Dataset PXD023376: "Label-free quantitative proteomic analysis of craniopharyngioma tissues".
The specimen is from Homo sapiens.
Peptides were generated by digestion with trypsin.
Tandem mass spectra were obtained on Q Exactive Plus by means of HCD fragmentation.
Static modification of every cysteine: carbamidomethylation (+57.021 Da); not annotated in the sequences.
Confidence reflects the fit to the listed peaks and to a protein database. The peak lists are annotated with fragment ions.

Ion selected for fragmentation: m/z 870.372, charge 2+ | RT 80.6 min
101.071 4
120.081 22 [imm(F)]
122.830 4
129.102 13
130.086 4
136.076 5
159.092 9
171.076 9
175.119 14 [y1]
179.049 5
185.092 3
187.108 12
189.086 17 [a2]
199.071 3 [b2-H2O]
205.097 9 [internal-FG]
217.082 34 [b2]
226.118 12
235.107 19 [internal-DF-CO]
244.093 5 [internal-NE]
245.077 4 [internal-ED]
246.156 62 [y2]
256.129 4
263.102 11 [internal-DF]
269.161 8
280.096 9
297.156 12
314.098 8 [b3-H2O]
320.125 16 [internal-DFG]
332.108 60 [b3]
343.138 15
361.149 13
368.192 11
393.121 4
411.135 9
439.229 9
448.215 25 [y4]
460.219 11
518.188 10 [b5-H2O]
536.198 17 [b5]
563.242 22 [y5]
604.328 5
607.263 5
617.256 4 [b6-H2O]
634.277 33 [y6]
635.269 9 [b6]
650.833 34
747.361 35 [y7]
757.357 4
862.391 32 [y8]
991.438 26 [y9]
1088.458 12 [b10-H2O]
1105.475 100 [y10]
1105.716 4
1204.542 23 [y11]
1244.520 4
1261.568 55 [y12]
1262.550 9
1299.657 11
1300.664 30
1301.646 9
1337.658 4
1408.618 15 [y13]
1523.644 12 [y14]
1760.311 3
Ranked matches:
  SEDFGVNEDLADSDAR - 99%
Molecular formula: C70H106N20O32; Theoretical neutral mass: 1738.7282 Da; Bonds covered: 13 of 15; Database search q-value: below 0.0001; Protein match: Annexin A1 (ANXA1, P04083); Protein's organism: Homo sapiens